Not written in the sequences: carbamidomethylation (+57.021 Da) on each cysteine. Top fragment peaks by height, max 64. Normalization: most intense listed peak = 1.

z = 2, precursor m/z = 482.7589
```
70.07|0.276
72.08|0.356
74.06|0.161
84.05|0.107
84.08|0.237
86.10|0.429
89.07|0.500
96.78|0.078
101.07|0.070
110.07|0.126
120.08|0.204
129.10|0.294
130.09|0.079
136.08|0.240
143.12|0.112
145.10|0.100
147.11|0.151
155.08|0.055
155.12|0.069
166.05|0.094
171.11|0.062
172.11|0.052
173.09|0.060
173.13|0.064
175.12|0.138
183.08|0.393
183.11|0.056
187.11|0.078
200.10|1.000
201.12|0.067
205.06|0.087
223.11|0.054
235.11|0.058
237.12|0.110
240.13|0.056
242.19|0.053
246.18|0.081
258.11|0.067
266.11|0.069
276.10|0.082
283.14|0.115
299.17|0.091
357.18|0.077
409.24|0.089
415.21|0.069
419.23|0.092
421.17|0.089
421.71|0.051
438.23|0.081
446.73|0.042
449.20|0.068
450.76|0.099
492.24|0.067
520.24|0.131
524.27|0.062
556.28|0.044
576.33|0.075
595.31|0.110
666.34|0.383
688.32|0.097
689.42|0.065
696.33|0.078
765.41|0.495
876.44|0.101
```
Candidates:
#1 AQVAADYVK | confident
Modified residues: none | Formula: C43H69N11O14 | Theoretical neutral mass: 963.5025 Da | Error: +0.7 ppm | Bonds covered: 7 of 8 | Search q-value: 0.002 | Peptide ends: one end was not made by the enzyme | Order taken from the database: A1-Q2
Assigned peaks: y1 (147.11); y2 (246.18); y3 (409.24); y4 (524.27); y5 (595.31); y6 (666.34); y7 (765.41); b2 (200.10); b3 (299.17); b6 (556.28); y1-H2O (129.10); y1-NH3 (130.09); y8-NH3 (876.44); y8-H2O^2+ (438.23); b2-NH3 (183.08); a2 (172.11); internal VA-CO (143.12); internal VA (171.11); internal AAD (258.11); internal VAAD (357.18); internal AADY (421.17); internal ADYV (449.20); immonium V (72.08); immonium Q-NH3 (84.05); immonium K-NH3 (84.08); immonium Q (101.07); immonium Y (136.08)

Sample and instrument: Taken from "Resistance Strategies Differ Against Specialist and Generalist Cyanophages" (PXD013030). Conditions of this sample: organism: Synechococcus; treatment: cyanophage infection. Enzyme used for proteolysis: trypsin. Data were collected with HCD fragmentation on Q Exactive.